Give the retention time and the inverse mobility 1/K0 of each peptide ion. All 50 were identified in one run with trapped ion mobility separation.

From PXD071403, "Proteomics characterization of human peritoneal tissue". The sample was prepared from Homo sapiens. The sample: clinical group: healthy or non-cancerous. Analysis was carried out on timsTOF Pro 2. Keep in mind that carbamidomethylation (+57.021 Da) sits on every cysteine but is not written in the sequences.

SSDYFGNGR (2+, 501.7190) RT 10.3 min; 1/K0 = 0.786
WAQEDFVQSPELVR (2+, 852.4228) RT 26.7 min; 1/K0 = 1.042
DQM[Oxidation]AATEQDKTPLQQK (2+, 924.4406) RT 7.6 min; 1/K0 = 1.063
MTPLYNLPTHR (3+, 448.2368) RT 17.4 min; 1/K0 = 0.749
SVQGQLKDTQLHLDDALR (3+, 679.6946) RT 21.8 min; 1/K0 = 0.915
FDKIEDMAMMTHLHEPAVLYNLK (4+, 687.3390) RT 30.5 min; 1/K0 = 0.893
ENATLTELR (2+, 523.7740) RT 13.4 min; 1/K0 = 0.841
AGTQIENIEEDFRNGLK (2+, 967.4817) RT 30.4 min; 1/K0 = 1.179
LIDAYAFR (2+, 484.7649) RT 21.7 min; 1/K0 = 0.813
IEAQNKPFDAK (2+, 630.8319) RT 7.2 min; 1/K0 = 0.915
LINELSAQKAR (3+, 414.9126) RT 9.5 min; 1/K0 = 0.746
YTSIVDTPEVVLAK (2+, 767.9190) RT 26.8 min; 1/K0 = 1.058
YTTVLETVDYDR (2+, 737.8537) RT 23.1 min; 1/K0 = 0.979
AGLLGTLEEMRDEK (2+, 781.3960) RT 28.3 min; 1/K0 = 1.061
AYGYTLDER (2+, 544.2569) RT 14.4 min; 1/K0 = 0.874
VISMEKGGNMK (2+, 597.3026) RT 7.3 min; 1/K0 = 0.885
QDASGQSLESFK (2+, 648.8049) RT 14.9 min; 1/K0 = 0.909
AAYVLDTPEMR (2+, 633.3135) RT 20.0 min; 1/K0 = 0.929
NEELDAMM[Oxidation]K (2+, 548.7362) RT 11.0 min; 1/K0 = 0.846
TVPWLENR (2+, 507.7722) RT 21.4 min; 1/K0 = 0.786
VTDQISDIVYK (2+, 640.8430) RT 20.1 min; 1/K0 = 0.900
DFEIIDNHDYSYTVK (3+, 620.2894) RT 25.4 min; 1/K0 = 0.878
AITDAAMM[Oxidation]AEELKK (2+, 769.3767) RT 15.6 min; 1/K0 = 1.049
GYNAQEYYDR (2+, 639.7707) RT 12.3 min; 1/K0 = 0.912
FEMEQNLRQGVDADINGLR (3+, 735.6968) RT 27.4 min; 1/K0 = 0.965
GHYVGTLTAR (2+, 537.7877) RT 7.8 min; 1/K0 = 0.851
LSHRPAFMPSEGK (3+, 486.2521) RT 9.2 min; 1/K0 = 0.809
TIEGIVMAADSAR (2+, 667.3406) RT 26.4 min; 1/K0 = 0.994
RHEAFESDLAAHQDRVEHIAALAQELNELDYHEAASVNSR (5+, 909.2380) RT 30.1 min; 1/K0 = 1.050
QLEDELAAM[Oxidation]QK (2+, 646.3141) RT 13.5 min; 1/K0 = 0.893
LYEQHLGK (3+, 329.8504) RT 7.0 min; 1/K0 = 0.673
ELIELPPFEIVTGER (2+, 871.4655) RT 37.0 min; 1/K0 = 1.058
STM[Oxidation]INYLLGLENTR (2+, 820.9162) RT 30.4 min; 1/K0 = 1.028
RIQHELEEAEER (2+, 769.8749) RT 12.6 min; 1/K0 = 1.031
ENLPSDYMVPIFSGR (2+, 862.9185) RT 33.0 min; 1/K0 = 1.023
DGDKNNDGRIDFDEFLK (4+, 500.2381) RT 27.1 min; 1/K0 = 0.813
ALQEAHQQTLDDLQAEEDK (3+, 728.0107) RT 16.0 min; 1/K0 = 0.862
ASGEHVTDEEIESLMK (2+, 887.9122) RT 24.0 min; 1/K0 = 1.080
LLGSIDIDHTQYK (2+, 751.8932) RT 19.5 min; 1/K0 = 1.038
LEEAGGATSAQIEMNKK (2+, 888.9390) RT 10.4 min; 1/K0 = 1.173
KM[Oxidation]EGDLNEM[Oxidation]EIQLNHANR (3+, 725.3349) RT 11.3 min; 1/K0 = 0.904
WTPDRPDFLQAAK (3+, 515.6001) RT 19.8 min; 1/K0 = 0.766
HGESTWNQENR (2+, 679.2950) RT 5.9 min; 1/K0 = 0.899
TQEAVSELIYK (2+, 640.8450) RT 20.1 min; 1/K0 = 0.907
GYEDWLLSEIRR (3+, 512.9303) RT 32.4 min; 1/K0 = 0.801
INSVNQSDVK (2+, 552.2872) RT 6.7 min; 1/K0 = 0.855
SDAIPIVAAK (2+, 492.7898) RT 15.0 min; 1/K0 = 0.792
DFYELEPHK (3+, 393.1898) RT 17.4 min; 1/K0 = 0.701
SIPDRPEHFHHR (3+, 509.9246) RT 5.5 min; 1/K0 = 0.760
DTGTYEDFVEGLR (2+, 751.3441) RT 30.8 min; 1/K0 = 0.984